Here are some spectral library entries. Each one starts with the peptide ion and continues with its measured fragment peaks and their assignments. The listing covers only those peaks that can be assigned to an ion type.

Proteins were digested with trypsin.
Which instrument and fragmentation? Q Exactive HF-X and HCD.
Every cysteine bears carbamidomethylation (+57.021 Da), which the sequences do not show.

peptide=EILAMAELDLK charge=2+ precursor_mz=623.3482
	102.057; 5 [a1]
	129.104; 12 [y1-H2O]
	147.115; 9 [y1]
	157.136; 8 [internal-LA-CO]
	185.131; 10 [internal-LA]
	203.087; 4 [internal-AM]
	215.142; 100 [a2]
	225.126; 9 [b2-H2O]
	243.137; 61 [b2]
	260.200; 17 [y2]
	332.131; 4 [internal-MAE]
	338.212; 35 [b3-H2O]
	356.222; 11 [b3]
	375.228; 11 [y3]
	409.250; 19 [b4-H2O]
	427.261; 5 [b4]
	429.203; 7 [internal-AELD]
	488.316; 11 [y4]
	617.357; 12 [y5]
	688.397; 39 [y6]
	819.438; 48 [y7]
	890.476; 49 [y8]
	1003.564; 42 [y9]
Probability: 99%

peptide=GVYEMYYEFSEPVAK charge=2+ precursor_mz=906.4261
	120.083; 14 [immonium F]
	129.104; 26 [a2]
	136.078; 96 [immonium Y]
	147.115; 14 [y1]
	157.099; 7 [b2]
	218.153; 22 [y2]
	265.122; 14 [internal-YE-CO]
	293.117; 60 [internal-YE]
	320.165; 31 [b3]
	414.277; 100 [y4]
	421.215; 10 [a4]
	424.159; 20 [internal-YEM]
	449.208; 24 [b4]
	525.312; 8 [y5-H2O]
	543.326; 9 [y5]
	580.251; 12 [b5]
	630.353; 25 [y6]
	743.315; 7 [b6]
	777.425; 28 [y7]
	1069.535; 53 [y9]
	1232.601; 38 [y10]
	1363.643; 20 [y11]
	1492.686; 8 [y12]
	1493.697; 8 [y12 13C]
Probability: 99%